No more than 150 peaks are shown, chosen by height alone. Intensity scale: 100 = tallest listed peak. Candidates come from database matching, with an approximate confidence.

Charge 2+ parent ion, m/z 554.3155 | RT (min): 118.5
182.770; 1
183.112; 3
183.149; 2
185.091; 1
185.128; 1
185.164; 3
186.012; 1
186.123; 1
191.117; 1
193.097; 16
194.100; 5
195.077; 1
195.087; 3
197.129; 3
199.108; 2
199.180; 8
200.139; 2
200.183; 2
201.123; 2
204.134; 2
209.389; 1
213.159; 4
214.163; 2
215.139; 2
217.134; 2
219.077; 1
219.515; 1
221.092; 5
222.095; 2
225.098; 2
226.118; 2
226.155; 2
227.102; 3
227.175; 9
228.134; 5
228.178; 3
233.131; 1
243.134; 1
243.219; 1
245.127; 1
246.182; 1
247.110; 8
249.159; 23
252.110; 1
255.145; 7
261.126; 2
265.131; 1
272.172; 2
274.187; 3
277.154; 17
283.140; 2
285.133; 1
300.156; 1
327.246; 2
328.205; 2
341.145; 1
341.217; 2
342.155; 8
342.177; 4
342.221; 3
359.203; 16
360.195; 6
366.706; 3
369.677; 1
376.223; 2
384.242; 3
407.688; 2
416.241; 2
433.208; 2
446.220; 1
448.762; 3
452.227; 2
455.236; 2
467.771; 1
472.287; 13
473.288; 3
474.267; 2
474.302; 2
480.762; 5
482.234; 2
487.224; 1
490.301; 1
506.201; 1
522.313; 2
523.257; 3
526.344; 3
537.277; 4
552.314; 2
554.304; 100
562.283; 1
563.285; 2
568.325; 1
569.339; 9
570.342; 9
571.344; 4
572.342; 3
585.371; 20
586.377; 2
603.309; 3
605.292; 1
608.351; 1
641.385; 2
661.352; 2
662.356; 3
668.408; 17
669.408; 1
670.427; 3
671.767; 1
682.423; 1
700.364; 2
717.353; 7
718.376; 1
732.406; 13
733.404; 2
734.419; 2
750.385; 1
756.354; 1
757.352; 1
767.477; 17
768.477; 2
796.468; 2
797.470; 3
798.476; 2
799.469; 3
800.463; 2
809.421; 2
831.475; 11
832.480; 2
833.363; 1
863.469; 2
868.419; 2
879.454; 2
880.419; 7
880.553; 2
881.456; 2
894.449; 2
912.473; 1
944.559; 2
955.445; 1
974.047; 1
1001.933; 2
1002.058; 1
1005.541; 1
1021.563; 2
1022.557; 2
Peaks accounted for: {"359.203": "y3", "472.287": "y4", "585.371": "y5", "732.406": "y6", "366.706": "y6^2+", "831.475": "y7", "416.241": "y7^2+", "944.559": "y8", "277.154": "b2", "376.223": "b3", "523.257": "b4", "245.127": "y2-17", "342.177": "y3-17", "228.134": "y4-17^2+", "668.408": "y6-64", "767.477": "y7-64", "384.242": "y7-64^2+", "572.342": "b5-64", "249.159": "a2", "522.313": "prec-64^2+", "360.195": "internal LVM[+15.9949]", "473.288": "y4 M+1", "586.377": "y5 M+1", "669.408": "y6-64 M+1", "733.404": "y6 M+1", "768.477": "y7-64 M+1", "832.480": "y7 M+1"}
Rank 1: YLVM[+15.9949]IIPSR
Assignment confidence: 0.98
Modified residues: oxidation on M4; Formula: C51H86N12O13S; Precursor error: +0.6 ppm; Cleavages seen: 6 of 8; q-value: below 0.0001; Protein's organism: Chlorobaculum tepidum; Precursor neutral mass: 1106.616 Da; Residues the ladder does not order: P7-R9

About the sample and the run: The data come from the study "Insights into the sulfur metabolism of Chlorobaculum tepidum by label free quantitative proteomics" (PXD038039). Taxon: Chlorobaculum tepidum TLS. The sample: material: whole cell lysate; time: 20 hours post incubation. For digestion, trypsin was used. Precursors were fragmented using HCD.